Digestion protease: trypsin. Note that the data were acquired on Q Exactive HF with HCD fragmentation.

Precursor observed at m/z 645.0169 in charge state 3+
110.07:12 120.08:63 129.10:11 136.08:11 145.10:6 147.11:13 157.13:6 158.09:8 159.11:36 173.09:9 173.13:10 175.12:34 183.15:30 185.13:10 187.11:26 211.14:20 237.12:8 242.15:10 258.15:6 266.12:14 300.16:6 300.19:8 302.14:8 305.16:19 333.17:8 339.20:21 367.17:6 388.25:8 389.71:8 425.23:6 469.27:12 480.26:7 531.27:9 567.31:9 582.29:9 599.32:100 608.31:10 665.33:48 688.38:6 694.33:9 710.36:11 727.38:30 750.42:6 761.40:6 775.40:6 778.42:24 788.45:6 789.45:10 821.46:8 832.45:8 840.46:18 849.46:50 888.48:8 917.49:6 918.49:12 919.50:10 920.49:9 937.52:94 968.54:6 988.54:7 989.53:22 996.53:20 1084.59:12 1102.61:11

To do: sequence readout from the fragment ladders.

Neutral precursor mass: 1932.029 Da, from m/z 645.0169 at charge 3+.

Beginning at water plus a proton (19.018), read the y ions from the C-terminus:
y1 175.12: +156.10 = R
y ion 599.32: +424.20 = a stretch that the mass alone does not identify
y ion 727.38: +128.06 = Q
y ion 840.46: +113.08 = L/I
y ion 937.52: +97.06 = P
y ion 1084.59: +147.07 = F
Subtracting the last y ion from MH+: 848.45 = a stretch that the mass alone does not identify

b series, read from the N-terminus, beginning at a proton (1.007):
b2 266.12: +265.11 = a gap that fits H + Q (order open)
b3 367.17: +101.05 = T
b4 480.26: +113.09 = L/I
b5 608.31: +128.05 = Q
b6 665.33: +57.02 = G
b7 778.42: +113.09 = L/I
b8 849.46: +71.04 = A
b9 996.53: +147.07 = F

What the steps support is <gap 265.11>TLQGLAFPLQ<gap 424.20>R; they leave the rest open. L = Leu or Ile.

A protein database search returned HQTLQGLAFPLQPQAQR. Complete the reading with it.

- HQ: calculated 265.117, observed 265.11
- PQAQ: calculated 424.207, observed 424.20
The whole peptide comes to 1932.033 Da, against 1932.029 measured.

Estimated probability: 0.99
Matched peaks: {"110.07": "Imm-H", "120.08": "Imm-F", "157.13": "int. LA-CO", "158.09": "y1-NH3", "175.12": "y1", "183.15": "int. PL-CO", "185.13": "int. LA", "211.14": "int. PL", "242.15": "int. LQ", "266.12": "b2", "333.17": "b6++", "339.20": "int. PLQ", "367.17": "b3", "389.71": "b7++", "425.23": "b8++", "469.27": "y8++", "480.26": "b4", "582.29": "y5-NH3", "599.32": "y5", "608.31": "b5", "665.33": "b6", "710.36": "y6-NH3", "727.38": "y6", "750.42": "a7", "761.40": "b7-NH3", "778.42": "b7", "821.46": "a8", "840.46": "y7", "849.46": "b8", "920.49": "y8-NH3", "937.52": "y8", "996.53": "b9", "1084.59": "y9"}
Likely co-fragmented peptide: SVLAETEGILQK/2 at m/z 644.36, with y1 147.11, b2 187.11, b3 300.19, y3 388.25, y7 788.45, y8 917.49